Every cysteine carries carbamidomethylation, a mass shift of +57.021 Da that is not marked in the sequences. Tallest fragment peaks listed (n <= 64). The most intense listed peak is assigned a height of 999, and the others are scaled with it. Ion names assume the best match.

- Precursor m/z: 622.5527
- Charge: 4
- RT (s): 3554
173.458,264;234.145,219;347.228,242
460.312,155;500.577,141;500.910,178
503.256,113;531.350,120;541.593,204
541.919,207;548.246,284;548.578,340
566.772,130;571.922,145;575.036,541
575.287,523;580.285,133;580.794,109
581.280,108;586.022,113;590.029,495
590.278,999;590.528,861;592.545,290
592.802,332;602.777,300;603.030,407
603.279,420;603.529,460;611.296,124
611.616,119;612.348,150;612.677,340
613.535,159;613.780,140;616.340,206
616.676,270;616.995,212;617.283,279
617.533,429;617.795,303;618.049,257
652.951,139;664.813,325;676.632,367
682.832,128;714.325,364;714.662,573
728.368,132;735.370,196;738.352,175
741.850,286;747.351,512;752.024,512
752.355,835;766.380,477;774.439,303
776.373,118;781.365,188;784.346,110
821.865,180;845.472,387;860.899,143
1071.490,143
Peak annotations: 234.15 -> y2, 347.23 -> y3, 460.31 -> y4, 503.26 -> y9++, 531.35 -> y5, 548.25 -> b15+++, 548.58 -> b15+++ 13C, 571.92 -> b16+++, 618.05 -> precursor-H2O++++, 652.95 -> b18+++, 664.81 -> b12++, 676.63 -> b19+++, 714.33 -> b20+++, 714.66 -> b20+++ 13C, 741.85 -> b14++, 752.02 -> b21+++, 752.36 -> b21+++ 13C, 774.44 -> y7, 821.87 -> b15++, 845.47 -> y8
Proposed sequence: AIRENSRAEGEDPGCAN[Deamidated]QALISK
How sure: 75%
Close rivals: AIRENSRAEGEDPGCANQ[Deamidated]ALISK (15%)
Too few site-determining ions to place the modification firmly.
Taxon: Mus musculus
Precursor neutral mass: 2486.182 Da

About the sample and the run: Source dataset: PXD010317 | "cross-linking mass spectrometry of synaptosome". The sample comes from Mus musculus. Experimental condition: run type: fraction series; strain: C57BL/6; material: hippocampus; extract: synaptosome fraction; treatment: DSSO cross-linking; fraction: SCX fraction 18. Protein digestion was performed with trypsin. Instrument and fragmentation method: LTQ Orbitrap Elite, CID.